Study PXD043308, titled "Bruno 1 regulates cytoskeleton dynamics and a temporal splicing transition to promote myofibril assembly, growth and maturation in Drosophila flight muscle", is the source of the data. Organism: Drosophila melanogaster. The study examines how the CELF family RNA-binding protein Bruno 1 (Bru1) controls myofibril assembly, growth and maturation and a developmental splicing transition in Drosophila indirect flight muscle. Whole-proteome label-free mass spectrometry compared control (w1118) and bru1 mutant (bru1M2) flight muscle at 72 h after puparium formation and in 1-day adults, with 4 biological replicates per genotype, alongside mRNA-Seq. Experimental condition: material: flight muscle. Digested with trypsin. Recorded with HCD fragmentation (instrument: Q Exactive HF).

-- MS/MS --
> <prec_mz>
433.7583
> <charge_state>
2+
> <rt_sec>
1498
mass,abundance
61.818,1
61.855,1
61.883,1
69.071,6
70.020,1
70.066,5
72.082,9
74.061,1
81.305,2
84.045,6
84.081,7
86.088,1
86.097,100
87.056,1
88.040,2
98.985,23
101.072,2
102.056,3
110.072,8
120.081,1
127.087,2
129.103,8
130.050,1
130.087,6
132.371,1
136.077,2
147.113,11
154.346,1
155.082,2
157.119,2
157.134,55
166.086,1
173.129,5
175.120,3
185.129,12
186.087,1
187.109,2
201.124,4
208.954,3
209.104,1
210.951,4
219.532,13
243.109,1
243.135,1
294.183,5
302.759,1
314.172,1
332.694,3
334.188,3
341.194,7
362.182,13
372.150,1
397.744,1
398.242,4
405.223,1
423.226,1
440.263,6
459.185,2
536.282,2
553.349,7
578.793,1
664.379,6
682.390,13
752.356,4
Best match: AIELVH[Carbamidomethyl]K [90%]
Elemental formula: C39H67N11O11 | Theoretical neutral mass: 865.5022 Da | Mass error: -0.1 ppm | Cleavages seen: 6 of 6 | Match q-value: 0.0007 | Protein: AT02348p (UQCR-C2, Q9VV75) | Location: 164-170 | Organism: Drosophila melanogaster | Precursor neutral mass: 865.502 Da | Residues the ladder does not order: none
Fragment ions: y1+ (147.113), y2+ (341.194), y3+ (440.263), y4+ (553.349), y5+ (682.390), y6++ (398.242), b2+ (185.129), b3+ (314.172), y1-H2O+ (129.103), y1-NH3+ (130.087), y5-H2O+ (664.379), y5-H2O++ (332.694), a2+ (157.134), internal IE (243.135), internal ELVH[Carbamidomethyl] (536.282), V immonium (72.082), E-H2O immonium (84.045), K-NH3 immonium (84.081), L/I immonium (86.097), E immonium (102.056), H immonium (110.072)